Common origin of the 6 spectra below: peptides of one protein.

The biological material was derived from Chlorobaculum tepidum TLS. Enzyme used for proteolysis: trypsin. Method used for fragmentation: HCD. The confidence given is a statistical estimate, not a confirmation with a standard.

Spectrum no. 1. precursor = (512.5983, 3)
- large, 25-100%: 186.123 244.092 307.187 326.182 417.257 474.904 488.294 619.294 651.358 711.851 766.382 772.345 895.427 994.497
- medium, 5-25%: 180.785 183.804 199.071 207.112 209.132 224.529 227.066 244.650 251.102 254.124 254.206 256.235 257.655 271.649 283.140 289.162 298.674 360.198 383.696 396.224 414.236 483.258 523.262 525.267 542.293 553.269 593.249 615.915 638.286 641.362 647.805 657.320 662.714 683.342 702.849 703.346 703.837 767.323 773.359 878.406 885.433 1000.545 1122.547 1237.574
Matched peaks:
- 417.257: y3 +NRK
- 209.132: y3 2+
- 488.294: y4 +A
- 244.650: y4 2+
- 651.358: y5 +Y
- 326.182: y5 2+
- 766.382: y6 +D
- 383.696: y6 2+
- 895.427: y7 +E
- 994.497: y8 +V
- 1122.547: y9 +Q
- 1237.574: y10 +D
- 619.294: y10 2+
- 683.342: y11 2+ +K
- 711.851: y12 2+ +G
- 474.904: y12 3+
- 414.236: b4
- 542.293: b5 +Q
- 271.649: b5 2+
- 641.362: b6 +V
- 885.433: b8 +ED
- 878.406: y7-NH3
- 553.269: y9-NH3 2+
- 702.849: y12-H2O 2+
- 703.346: y12-NH3 2+
- 396.224: b4-H2O
- 525.267: b5-NH3
- 186.123: int. GK
- 244.092: int. DQ
Candidate sequences:
#1 IGKDQVEDYANRK	99%

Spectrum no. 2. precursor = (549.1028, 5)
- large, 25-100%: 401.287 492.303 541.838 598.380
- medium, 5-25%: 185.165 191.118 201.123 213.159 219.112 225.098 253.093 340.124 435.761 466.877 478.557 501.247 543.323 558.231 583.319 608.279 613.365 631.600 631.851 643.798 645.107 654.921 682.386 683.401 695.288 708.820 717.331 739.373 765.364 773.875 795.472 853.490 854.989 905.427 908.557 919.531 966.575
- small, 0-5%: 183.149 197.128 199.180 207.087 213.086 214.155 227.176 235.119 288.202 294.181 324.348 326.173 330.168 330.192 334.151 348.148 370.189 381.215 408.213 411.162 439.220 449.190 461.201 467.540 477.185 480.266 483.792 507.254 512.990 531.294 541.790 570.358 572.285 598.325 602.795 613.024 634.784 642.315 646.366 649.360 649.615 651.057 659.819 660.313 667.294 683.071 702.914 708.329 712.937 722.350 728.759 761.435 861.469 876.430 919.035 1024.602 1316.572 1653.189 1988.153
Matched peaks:
- 288.202: y2 +IR
- 401.287: y3 +I
- 613.365: y5 +PD
- 435.761: y7 2+ +TR
- 492.303: y8 2+ +I
- 541.838: y9 2+ +V
- 598.380: y10 2+ +L
- 654.921: y11 2+ +L
- 854.989: y15 2+
- 919.035: y16 2+ +K
- 613.024: y16 3+
- 683.071: y18 3+ +PL
- 728.759: y19 3+ +H
- 219.112: b2 +FA
- 558.231: b5 +SHD
- 695.288: b6 +H
- 348.148: b6 2+
- 905.427: b8 +PL
- 602.795: b11 2+ +KGN
- 659.819: b12 2+ +N
- 717.331: b13 2+ +D
- 478.557: b13 3+
- 773.875: b14 2+ +L
- 853.490: y7-NH3
- 966.575: y8-NH3
- 483.792: y8-NH3 2+
- 708.329: b13-H2O 2+
- 708.820: b13-NH3 2+
- 765.364: b14-NH3 2+
- 191.118: a2
- 667.294: a6
- 185.165: int. LV-CO
- 199.180: int. LL-CO
- 207.087: int. SH-H2O
- 213.086: int. PD
- 213.159: int. LV
- 225.098: int. SH
- 227.176: int. LL
- 235.119: int. HP
- 253.093: int. HD
- 326.173: int. PDI
- 340.124: int. SHD
- 411.162: int. ASHD
- 477.185: int. SHDH
- 919.531: y16 2+ iso1
Candidate sequences:
#1 FASHDHPLKGNNDLLVITRPDIIR	99%

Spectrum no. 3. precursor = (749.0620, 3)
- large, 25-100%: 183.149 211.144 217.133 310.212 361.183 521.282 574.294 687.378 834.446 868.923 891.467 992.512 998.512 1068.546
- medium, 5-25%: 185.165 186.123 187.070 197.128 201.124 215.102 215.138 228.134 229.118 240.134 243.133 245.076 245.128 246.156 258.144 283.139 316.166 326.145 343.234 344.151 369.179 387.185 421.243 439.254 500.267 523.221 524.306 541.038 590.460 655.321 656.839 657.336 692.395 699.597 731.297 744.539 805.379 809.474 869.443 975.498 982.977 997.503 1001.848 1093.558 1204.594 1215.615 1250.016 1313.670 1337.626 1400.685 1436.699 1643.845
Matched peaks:
- 361.183: y3 +GER
- 574.294: y5 +NV
- 687.378: y6 +I
- 834.446: y7 +F
- 891.467: y8 +G
- 992.512: y9 +T
- 1093.558: y10 +T
- 1337.626: y12 +DE
- 1436.699: y13 +V
- 201.124: b2 +LS
- 258.144: b3 +G
- 500.267: b5 +LE
- 809.474: b8 +PLV
- 975.498: y9-NH3
- 1204.594: y11-H2O
- 240.134: b3-H2O
- 692.395: b7-H2O
- 183.149: int. PL-CO
- 187.070: int. GE
- 211.144: int. PL
- 215.102: int. VD
- 215.138: int. LE-CO
- 228.134: int. IN
- 243.133: int. LE
- 245.076: int. DE
- 310.212: int. PLV
- 387.185: int. SGLE
- 439.254: int. EPLV
- 524.306: int. PLVVD
Candidate sequences:
#1 LSGLEPLVVDETTGFINVGER	98%

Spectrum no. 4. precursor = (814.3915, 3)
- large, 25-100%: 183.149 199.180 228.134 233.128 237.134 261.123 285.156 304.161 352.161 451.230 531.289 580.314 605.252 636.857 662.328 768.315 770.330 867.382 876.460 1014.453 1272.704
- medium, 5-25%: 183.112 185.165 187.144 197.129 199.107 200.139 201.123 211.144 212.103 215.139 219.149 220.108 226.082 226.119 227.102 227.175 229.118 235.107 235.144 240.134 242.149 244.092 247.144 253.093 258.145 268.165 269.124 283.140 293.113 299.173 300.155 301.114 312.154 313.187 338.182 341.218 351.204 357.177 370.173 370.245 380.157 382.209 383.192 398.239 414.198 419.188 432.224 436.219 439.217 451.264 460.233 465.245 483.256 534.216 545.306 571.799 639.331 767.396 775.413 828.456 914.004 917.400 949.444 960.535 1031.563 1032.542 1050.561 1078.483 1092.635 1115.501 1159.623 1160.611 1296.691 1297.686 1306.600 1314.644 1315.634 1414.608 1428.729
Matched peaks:
- 304.161: y2 +ER
- 419.188: y3 +D
- 534.216: y4 +D
- 605.252: y5 +A
- 768.315: y6 +Y
- 867.382: y7 +V
- 1014.453: y8 +F
- 1414.608: y12
- 228.134: b3 +GVA
- 285.156: b4 +G
- 398.239: b5 +I
- 545.306: b6 +F
- 200.139: a3
- 370.245: a5
- 240.134: int. SIG-H2O
- 242.149: int. AGI
- 258.145: int. SIG
- 283.140: int. PAN
- 341.218: int. VAGI
- 370.173: int. PANS
- 483.256: int. PANSI
Candidate sequences:
#1 GVAGIFPANSIGDDIFVYADDER	99%

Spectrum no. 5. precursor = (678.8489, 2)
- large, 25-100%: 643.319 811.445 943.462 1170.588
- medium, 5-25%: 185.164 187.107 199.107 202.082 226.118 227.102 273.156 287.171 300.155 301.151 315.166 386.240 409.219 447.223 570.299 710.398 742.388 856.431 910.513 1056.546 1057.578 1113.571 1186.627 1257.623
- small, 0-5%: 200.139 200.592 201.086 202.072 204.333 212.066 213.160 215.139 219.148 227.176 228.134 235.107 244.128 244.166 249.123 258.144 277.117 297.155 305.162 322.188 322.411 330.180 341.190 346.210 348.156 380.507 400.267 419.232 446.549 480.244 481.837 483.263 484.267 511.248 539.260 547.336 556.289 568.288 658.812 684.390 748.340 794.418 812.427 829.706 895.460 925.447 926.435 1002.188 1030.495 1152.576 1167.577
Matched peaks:
- 322.188: y2 +FR
- 409.219: y3 +S
- 556.289: y4 +F
- 643.319: y5 +S
- 742.388: y6 +V
- 856.431: y7 +N
- 943.462: y8 +S
- 1056.546: y9 +I
- 1113.571: y10 +G
- 1170.588: y11 +G
- 1257.623: y12 +S
- 187.107: b2 +VS
- 244.128: b3 +G
- 301.151: b4 +G
- 305.162: y2-NH3
- 539.260: y4-NH3
- 925.447: y8-H2O
- 926.435: y8-NH3
- 1152.576: y11-H2O
- 226.118: b3-H2O
- 273.156: a4
- 202.082: int. SN
- 228.134: int. GGI
- 235.107: int. SF
- 258.144: int. GIS
- 297.155: int. ISN-H2O
- 315.166: int. ISN
Candidate sequences:
#1 VSGGISNVSFSFR	99%

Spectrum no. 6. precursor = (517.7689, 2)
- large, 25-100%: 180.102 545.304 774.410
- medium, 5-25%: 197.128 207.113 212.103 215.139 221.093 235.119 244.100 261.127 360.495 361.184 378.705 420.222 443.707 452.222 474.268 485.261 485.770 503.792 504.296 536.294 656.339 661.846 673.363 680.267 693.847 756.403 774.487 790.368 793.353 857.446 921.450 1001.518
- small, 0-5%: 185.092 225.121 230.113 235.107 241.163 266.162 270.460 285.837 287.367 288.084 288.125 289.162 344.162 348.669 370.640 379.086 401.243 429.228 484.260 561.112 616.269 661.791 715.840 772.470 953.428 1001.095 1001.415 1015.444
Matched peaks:
- 361.184: y3 +ADR
- 474.268: y4 +L
- 545.304: y5 +A
- 673.363: y6 +Q
- 774.410: y7 +T
- 921.450: y8 +M(ox)
- 261.127: b2 +IM(ox)
- 756.403: y7-H2O
- 378.705: y7-H2O 2+
- 857.446: y8-CH4SO
- 452.222: y8-H2O 2+
- 197.128: b2-CH4SO
- 344.162: b3-H2O
- 656.339: b6-H2O
- 485.770: parent-CH4SO 2+
- 212.103: int. TQ-H2O
- 230.113: int. TQ
Candidate sequences:
#1 IM(ox)TQALADR	99%

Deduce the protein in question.
Methionine synthase (metH, Q8KBD1).

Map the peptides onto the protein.
FASHDHPLKGNNDLLVITRPDIIR (39-62), LSGLEPLVVDETTGFINVGER (340-360), VSGGISNVSFSFR (556-568), GVAGIFPANSIGDDIFVYADDER (998-1020), IMTQALADR (1087-1095), IGKDQVEDYANRK (1196-1208).

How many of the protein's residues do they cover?
Out of 1228 residues, 103; that is 8%.